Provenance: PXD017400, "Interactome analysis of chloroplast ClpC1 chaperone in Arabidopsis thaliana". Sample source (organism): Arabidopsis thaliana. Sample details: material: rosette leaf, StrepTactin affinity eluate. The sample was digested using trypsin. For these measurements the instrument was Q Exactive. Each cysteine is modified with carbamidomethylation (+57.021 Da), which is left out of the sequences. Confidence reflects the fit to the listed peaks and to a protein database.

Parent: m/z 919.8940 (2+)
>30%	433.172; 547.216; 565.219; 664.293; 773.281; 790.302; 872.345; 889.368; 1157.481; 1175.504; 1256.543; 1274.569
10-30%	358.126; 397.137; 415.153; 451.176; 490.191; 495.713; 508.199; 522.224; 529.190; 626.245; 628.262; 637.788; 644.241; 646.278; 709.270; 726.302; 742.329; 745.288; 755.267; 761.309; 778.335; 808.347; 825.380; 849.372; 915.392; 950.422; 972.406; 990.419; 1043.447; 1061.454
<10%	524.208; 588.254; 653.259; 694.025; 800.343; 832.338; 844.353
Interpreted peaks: 451.18 -> y5; 508.20 -> y6; 565.22 -> y7; 664.29 -> y8; 778.34 -> y9; 849.37 -> y10; 950.42 -> y11; 433.17 -> b4; 547.22 -> b5; 790.30 -> b7; 889.37 -> b8; 990.42 -> b9; 1061.45 -> b10; 1175.50 -> b11; 1274.57 -> b12; 490.19 -> y6-H2O; 646.28 -> y8-H2O; 761.31 -> y9-NH3; 832.34 -> y10-NH3; 644.24 -> b6-NH3; 726.30 -> b7-CH4SO; 773.28 -> b7-NH3; 872.35 -> b8-NH3; 972.41 -> b9-H2O; 1043.45 -> b10-H2O; 1157.48 -> b11-H2O; 1256.54 -> b12-H2O
Proposed sequence: M[Oxidation]VGENNEVTANVGGGSSSN (confident, 99%)
Theoretical neutral mass: 1837.7748 Da
Precursor mass error: -0.8 ppm
Share of listed intensity explained: 71%
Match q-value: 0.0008
Protein match: Chaperone protein ClpC1, chloroplastic (CLPC1, Q9FI56)
Location: 234-252